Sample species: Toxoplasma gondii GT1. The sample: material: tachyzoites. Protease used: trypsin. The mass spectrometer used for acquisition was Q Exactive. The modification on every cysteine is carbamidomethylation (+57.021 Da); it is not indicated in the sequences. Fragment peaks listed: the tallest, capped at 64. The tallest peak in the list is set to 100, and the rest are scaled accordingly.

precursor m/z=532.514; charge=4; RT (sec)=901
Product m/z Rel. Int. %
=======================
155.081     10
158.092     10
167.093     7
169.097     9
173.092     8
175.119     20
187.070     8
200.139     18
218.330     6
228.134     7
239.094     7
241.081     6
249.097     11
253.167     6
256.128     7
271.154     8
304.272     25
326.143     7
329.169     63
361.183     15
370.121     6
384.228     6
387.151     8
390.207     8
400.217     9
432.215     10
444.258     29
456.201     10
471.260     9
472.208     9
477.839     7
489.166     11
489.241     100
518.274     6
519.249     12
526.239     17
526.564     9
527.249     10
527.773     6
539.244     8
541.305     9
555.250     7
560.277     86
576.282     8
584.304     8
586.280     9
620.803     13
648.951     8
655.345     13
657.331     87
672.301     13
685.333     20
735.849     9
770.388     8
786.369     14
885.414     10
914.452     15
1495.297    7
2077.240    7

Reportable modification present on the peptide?
Modifications to report: none.

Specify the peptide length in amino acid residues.
Length: 22 residues.

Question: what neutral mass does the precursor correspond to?
Computed: 2126.027 Da. Method: (m/z − 1.00728) × 4.

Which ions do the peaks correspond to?
int PG 155.08; y1-NH3 158.09; int PA 169.10; int TA 173.09; y1 175.12; int AD 187.07; b2 200.14; b3-H2O 253.17; int PGT 256.13; y7²⁺ 329.17; y3 361.18; int AEAD 387.15; b4 400.22; y4 432.22; b5 471.26; y5-NH3 472.21; y5 489.24; y6 560.28; b12-H2O²⁺ 576.28; b6 586.28; b13²⁺ 620.80; y7 657.33; b14²⁺ 685.33; b15²⁺ 735.85; b8 786.37; b9 914.45

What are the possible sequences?
AKAEADEAKPGTAETPAGAGER (99%)

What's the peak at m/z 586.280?
That's b6 at m/z 586.280, in other words the first 6 residues (AKAEAD), charge 1+.

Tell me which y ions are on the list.
y1, y3, y4, y5, y6 and y7.